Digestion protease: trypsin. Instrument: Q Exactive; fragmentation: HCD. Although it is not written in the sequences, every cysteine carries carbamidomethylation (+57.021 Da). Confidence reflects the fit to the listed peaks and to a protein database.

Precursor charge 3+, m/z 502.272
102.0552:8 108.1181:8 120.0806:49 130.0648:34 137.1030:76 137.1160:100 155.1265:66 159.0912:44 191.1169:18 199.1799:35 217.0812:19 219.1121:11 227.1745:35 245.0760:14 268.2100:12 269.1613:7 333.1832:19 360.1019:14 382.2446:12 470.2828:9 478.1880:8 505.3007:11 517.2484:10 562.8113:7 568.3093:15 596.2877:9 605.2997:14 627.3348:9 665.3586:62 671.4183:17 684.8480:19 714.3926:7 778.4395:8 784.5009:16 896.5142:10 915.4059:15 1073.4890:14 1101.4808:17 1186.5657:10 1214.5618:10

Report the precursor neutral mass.
1503.794 Da; that is (m/z − 1.00728) times 3.

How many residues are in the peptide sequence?
11 residues.

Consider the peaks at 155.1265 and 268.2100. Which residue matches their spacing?
The residue matching the gap of 113.0835 is leucine or isoleucine (L/I), residue mass 113.0841.

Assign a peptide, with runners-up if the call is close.
K(+8.01)DEDLFR(+10.01)EWLK(+8.01), 0.99

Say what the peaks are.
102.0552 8 imm E
108.1181 8 unassigned
120.0806 49 imm F
130.0648 34 unassigned
137.1030 76 unassigned
137.1160 100 y_1-H2O+
155.1265 66 y_1+
159.0912 44 imm W
191.1169 18 unassigned
199.1799 35 unassigned
217.0812 19 unassigned
219.1121 11 unassigned
227.1745 35 unassigned
245.0760 14 unassigned
268.2100 12 y_2+
269.1613 7 unassigned
333.1832 19 unassigned
360.1019 14 int DED
382.2446 12 unassigned
470.2828 9 unassigned
478.1880 8 unassigned
505.3007 11 y_7++
517.2484 10 unassigned
562.8113 7 y_8++
568.3093 15 unassigned
596.2877 9 unassigned
605.2997 14 unassigned
627.3348 9 y_9++
665.3586 62 unassigned
671.4183 17 unassigned
684.8480 19 y_10++
714.3926 7 unassigned
778.4395 8 unassigned
784.5009 16 unassigned
896.5142 10 y_6+
915.4059 15 unassigned
1073.4890 14 unassigned
1101.4808 17 unassigned
1186.5657 10 unassigned
1214.5618 10 unassigned

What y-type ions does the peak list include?
y1, y2, y6, y7, y8, y9 and y10.

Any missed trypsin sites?
None.